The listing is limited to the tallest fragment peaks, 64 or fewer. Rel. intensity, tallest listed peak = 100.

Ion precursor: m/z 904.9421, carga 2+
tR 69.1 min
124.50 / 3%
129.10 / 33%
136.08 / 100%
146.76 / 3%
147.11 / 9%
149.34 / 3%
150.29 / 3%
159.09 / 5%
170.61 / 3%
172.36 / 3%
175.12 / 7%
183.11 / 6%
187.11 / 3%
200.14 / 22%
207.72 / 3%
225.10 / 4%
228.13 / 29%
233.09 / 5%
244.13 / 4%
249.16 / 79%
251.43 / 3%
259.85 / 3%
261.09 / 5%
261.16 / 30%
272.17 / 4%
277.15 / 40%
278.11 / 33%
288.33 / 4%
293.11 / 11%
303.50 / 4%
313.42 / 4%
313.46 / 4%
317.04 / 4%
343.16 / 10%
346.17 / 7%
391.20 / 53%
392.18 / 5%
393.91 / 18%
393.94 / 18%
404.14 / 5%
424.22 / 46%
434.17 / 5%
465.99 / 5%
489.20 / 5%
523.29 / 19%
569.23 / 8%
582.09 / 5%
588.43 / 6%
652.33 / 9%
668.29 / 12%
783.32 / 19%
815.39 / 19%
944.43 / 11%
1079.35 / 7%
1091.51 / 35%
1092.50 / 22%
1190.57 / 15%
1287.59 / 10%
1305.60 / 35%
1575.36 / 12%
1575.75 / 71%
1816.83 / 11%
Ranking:
1) LYNLDVFEYEVYNK 99%
PTMs: none
Elemental formula: C86H121N17O26
Calculated monoisotopic mass: 1807.8669 Da
Precursor error: +1.5 ppm
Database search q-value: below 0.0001
Source protein: Glucosidase II subunit alpha (G4M039)
Residues: 294-307
Observed mass: 1807.870 Da
Fragment matches: y1+ at 147.11; y2+ at 261.16; y3+ at 424.22; y4+ at 523.29; y5+ at 652.33; y6+ at 815.39; y7+ at 944.43; y8+ at 1091.51; y9+ at 1190.57; y10+ at 1305.60; b2+ at 277.15; b3+ at 391.20; y1-H2O+ at 129.10; y2-NH3+ at 244.13; y10-H2O+ at 1287.59; a2+ at 249.16; int NL-CO at 200.14; int NL at 228.13; int YN at 278.11; int EY at 293.11; int NLD at 343.16; int YEV at 392.18; int FEYE at 569.23; Y immonium at 136.08

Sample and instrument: The analysed material came from Schistosoma mansoni. Sample conditions: material: esophageal fragment; time: adult, 45 days after mouse infection. enzyme=trypsin.